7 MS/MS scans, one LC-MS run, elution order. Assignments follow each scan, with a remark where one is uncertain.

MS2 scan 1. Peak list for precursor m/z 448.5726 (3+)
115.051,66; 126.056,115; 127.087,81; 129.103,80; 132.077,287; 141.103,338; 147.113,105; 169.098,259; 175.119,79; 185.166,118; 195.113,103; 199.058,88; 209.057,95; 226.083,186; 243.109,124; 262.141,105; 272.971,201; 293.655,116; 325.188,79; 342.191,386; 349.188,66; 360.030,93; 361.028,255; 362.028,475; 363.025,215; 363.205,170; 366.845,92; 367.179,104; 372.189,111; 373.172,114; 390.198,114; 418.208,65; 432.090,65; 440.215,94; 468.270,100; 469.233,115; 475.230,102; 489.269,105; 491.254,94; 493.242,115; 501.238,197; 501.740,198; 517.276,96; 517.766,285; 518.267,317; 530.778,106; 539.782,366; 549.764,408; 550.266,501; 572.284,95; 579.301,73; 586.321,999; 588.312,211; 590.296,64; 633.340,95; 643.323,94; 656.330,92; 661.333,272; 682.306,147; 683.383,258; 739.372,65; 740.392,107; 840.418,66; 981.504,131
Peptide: APPPPGSGPPVQDK - near certain, 99%
Calculated mass: 1342.6881 Da
Bonds covered: 11 of 13
Species: Homo sapiens
Peak assignments: 147.113 (y_1 +K), 262.141 (y_2 +D), 390.198 (y_3 +Q), 489.269 (y_4 +V), 586.321 (y_5 +P), 342.191 (y_6²⁺ +P), 740.392 (y_7 +G), 981.504 (y_10 +PGS), 491.254 (y_10²⁺), 539.782 (y_11²⁺ +P), 588.312 (y_12²⁺ +P), 169.098 (b_2 +AP), 363.205 (b_4 +PP), 517.276 (b_6 +PG), 661.333 (b_8 +SG), 129.103 (y_1-H2O), 372.189 (y_3-H2O), 373.172 (y_3-NH3), 530.778 (y_11-H2O²⁺), 579.301 (y_12-H2O²⁺), 643.323 (b_8-H2O), 141.103 (a_2), 633.340 (a_8), 195.113 (PP internal), 325.188 (PVQ internal), 349.188 (PPPG internal), 440.215 (PVQD internal), 493.242 (PPPGSG internal)

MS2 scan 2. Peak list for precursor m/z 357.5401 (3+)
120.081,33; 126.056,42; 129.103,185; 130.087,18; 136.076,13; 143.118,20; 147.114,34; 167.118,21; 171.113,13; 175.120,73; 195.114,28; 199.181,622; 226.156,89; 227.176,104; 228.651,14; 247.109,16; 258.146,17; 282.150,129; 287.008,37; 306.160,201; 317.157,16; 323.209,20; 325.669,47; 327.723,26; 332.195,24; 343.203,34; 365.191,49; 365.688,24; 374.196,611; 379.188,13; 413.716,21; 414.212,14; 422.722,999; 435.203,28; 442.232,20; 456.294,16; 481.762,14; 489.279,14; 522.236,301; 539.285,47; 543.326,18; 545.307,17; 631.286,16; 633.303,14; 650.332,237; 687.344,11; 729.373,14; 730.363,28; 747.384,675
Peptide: IIPPKSEMR - near certain, 99%
Calculated mass: 1069.5954 Da
Bonds covered: 7 of 8
Species: Homo sapiens
Peak assignments: 175.120 (y_1 +R), 306.160 (y_2 +M), 435.203 (y_3 +E), 522.236 (y_4 +S), 650.332 (y_5 +K), 325.669 (y_5²⁺), 747.384 (y_6 +P), 374.196 (y_6²⁺), 422.722 (y_7²⁺ +P), 282.150 (y_7³⁺), 227.176 (b_2 +II), 633.303 (y_5-NH3), 317.157 (y_5-NH3²⁺), 729.373 (y_6-H2O), 730.363 (y_6-NH3), 365.191 (y_6-H2O²⁺), 413.716 (y_7-H2O²⁺), 414.212 (y_7-NH3²⁺), 199.181 (a_2), 167.118 (PP-CO internal), 195.114 (PP internal), 226.156 (PK internal), 323.209 (PPK internal), 442.232 (PKSE internal), 539.285 (PPKSE internal)

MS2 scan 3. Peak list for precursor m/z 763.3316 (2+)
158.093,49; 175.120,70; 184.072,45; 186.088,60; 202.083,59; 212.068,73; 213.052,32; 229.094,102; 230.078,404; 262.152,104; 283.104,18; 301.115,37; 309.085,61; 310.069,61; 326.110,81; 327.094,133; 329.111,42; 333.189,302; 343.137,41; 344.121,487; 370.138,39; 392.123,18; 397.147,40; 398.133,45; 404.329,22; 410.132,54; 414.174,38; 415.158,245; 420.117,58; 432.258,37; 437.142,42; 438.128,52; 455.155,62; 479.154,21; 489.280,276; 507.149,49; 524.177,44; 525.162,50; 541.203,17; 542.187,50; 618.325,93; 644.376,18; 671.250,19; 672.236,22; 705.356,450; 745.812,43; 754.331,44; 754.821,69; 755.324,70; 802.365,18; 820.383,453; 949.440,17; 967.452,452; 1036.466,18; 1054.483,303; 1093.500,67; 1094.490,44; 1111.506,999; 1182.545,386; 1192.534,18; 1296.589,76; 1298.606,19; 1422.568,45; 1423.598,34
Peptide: NN[Deamidated]NAGSFDSEGVASR - very likely, 90% / N[Deamidated]NNAGSFDSEGVASR - long shot, 10%
The peaks do not settle the modification site.
Calculated mass: 1524.6441 Da
Bonds covered: 13 of 14
Species: Homo sapiens
Peak assignments under the best match: 175.120 (y_1 +R), 262.152 (y_2 +S), 333.189 (y_3 +A), 432.258 (y_4 +V), 489.280 (y_5 +G), 618.325 (y_6 +E), 705.356 (y_7 +S), 820.383 (y_8 +D), 967.452 (y_9 +F), 1054.483 (y_10 +S), 1111.506 (y_11 +G), 1182.545 (y_12 +A), 1296.589 (y_13 +N), 230.078 (b_2 +NN[Deamidated]), 344.121 (b_3 +N), 415.158 (b_4 +A), 158.093 (y_1-NH3), 802.365 (y_8-H2O), 949.440 (y_9-H2O), 1036.466 (y_10-H2O), 1093.500 (y_11-H2O), 1094.490 (y_11-NH3), 212.068 (b_2-H2O), 213.052 (b_2-NH3), 326.110 (b_3-H2O), 327.094 (b_3-NH3), 397.147 (b_4-H2O), 398.133 (b_4-NH3), 455.155 (b_5-NH3), 541.203 (b_6-H2O), 542.187 (b_6-NH3), 202.083 (a_2), 754.331 (precursor-H2O²⁺), 754.821 (precursor-NH3²⁺), 186.088 (NA internal), 301.115 (N[Deamidated]NA internal), 755.324 (precursor-NH3²⁺ M+1)

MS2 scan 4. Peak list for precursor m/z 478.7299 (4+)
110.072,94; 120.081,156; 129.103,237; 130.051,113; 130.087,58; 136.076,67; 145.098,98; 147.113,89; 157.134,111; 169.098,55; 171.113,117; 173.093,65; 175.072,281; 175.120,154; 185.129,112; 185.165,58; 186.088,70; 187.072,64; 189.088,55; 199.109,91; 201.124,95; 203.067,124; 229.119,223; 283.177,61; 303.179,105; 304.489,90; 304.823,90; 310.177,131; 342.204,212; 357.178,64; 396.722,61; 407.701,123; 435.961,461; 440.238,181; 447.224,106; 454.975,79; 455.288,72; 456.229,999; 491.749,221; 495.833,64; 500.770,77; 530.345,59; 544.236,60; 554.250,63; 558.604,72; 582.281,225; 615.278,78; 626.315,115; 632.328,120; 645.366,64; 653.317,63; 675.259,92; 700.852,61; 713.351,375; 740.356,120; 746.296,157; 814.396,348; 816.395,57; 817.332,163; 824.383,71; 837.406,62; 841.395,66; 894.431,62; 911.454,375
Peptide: DSNDKN[Deamidated]AALAPTSWHQR - toss-up, 55% / DSN[Deamidated]DKNAALAPTSWHQR - toss-up, 45%
The peaks do not settle the modification site.
Species: Homo sapiens
Peak assignments under the best match: 175.120 (y_1 +R), 303.179 (y_2 +Q), 440.238 (y_3 +H), 626.315 (y_4 +W), 713.351 (y_5 +S), 357.178 (y_5²⁺), 814.396 (y_6 +T), 407.701 (y_6²⁺), 911.454 (y_7 +P), 456.229 (y_7²⁺), 304.489 (y_7³⁺), 491.749 (y_8²⁺ +A), 203.067 (b_2 +DS), 675.259 (b_6), 746.296 (b_7 +A), 817.332 (b_8 +A), 894.431 (y_7-NH3), 447.224 (y_7-H2O²⁺), 175.072 (a_2), 157.134 (AL-CO internal), 169.098 (AP internal), 171.113 (PT-CO internal), 185.129 (AL internal), 187.072 (N[Deamidated]A internal), 189.088 (TS internal), 199.109 (PT internal), 110.072 (immonium H), 304.823 (y_7³⁺ M+1)

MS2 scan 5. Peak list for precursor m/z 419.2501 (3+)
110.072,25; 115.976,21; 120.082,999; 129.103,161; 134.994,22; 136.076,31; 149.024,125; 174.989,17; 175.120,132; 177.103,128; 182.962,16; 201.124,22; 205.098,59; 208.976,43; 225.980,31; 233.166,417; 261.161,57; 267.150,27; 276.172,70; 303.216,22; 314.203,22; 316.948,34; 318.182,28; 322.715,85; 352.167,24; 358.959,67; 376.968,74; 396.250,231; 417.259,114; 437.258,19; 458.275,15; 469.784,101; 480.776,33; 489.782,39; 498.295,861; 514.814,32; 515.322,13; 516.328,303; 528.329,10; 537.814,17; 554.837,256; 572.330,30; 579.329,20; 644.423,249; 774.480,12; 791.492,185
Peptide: FLGFFKVNKR - near certain, 99%
Calculated mass: 1254.7237 Da
Bonds covered: 9 of 9
Species: Homo sapiens
Peak assignments: 175.120 (y_1 +R), 303.216 (y_2 +K), 417.259 (y_3 +N), 516.328 (y_4 +V), 644.423 (y_5 +K), 322.715 (y_5²⁺), 791.492 (y_6 +F), 396.250 (y_6²⁺), 469.784 (y_7²⁺ +F), 498.295 (y_8²⁺ +G), 554.837 (y_9²⁺ +L), 261.161 (b_2 +FL), 318.182 (b_3 +G), 314.203 (y_5-NH3²⁺), 489.782 (y_8-NH3²⁺), 233.166 (a_2), 177.103 (GF-CO internal), 205.098 (GF internal), 276.172 (FK internal), 352.167 (GFF internal), 120.082 (immonium F)

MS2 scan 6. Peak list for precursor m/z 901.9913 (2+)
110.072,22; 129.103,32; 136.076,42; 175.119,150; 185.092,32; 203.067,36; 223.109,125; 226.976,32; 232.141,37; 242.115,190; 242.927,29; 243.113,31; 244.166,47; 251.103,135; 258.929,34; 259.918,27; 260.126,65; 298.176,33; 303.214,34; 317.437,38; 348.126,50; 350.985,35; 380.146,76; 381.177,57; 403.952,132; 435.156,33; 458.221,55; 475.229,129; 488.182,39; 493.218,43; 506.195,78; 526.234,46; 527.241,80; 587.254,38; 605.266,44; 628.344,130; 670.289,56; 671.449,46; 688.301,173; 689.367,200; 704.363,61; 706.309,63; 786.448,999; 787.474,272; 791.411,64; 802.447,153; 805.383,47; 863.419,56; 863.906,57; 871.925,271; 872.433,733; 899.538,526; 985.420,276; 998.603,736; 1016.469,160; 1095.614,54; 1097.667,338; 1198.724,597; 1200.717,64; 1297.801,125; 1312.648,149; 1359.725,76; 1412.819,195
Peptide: ASTMDVTVVLPSGLEKR - near certain, 99%
Calculated mass: 1801.9608 Da
Bonds covered: 10 of 16
Species: Homo sapiens
Peak assignments: 175.119 (y_1 +R), 303.214 (y_2 +K), 786.448 (y_7), 899.538 (y_8 +L), 998.603 (y_9 +V), 1097.667 (y_10 +V), 1198.724 (y_11 +T), 1297.801 (y_12 +V), 1412.819 (y_13 +D), 260.126 (b_3 +AST), 506.195 (b_5 +MD), 605.266 (b_6 +V), 706.309 (b_7 +T), 805.383 (b_8 +V), 242.115 (b_3-H2O), 488.182 (b_5-H2O), 587.254 (b_6-H2O), 688.301 (b_7-H2O), 185.092 (PS internal), 298.176 (LPS internal), 348.126 (TMD internal), 435.156 (STMD internal)

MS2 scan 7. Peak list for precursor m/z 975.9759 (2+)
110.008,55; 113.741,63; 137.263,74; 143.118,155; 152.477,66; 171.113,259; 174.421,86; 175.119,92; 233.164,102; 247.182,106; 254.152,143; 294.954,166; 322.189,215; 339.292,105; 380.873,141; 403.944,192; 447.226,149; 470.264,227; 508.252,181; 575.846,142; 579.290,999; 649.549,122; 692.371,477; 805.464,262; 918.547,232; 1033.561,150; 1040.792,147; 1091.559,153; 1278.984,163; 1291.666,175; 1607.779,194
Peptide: AVTASNDEEDLLIAGEFR isolated at M+1 - likely, 80% / AVTASN[Deamidated]DEEDLLIAGEFR - long shot, 10%
Deamidation and a 13C precursor both add about 1 Da.
Species: Homo sapiens
Peak assignments under the best match: 175.119 (y_1 +R), 322.189 (y_2 +F), 508.252 (y_4 +GE), 579.290 (y_5 +A), 692.371 (y_6 +I), 805.464 (y_7 +L), 918.547 (y_8 +L), 1033.561 (y_9 +D), 1291.666 (y_11 +EE), 1607.779 (y_14 +SND), 171.113 (b_2 +AV), 254.152 (b_3-H2O), 143.118 (a_2)

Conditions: The sample was prepared from Homo sapiens. The digestion used trypsin. The spectra were recorded with HCD fragmentation.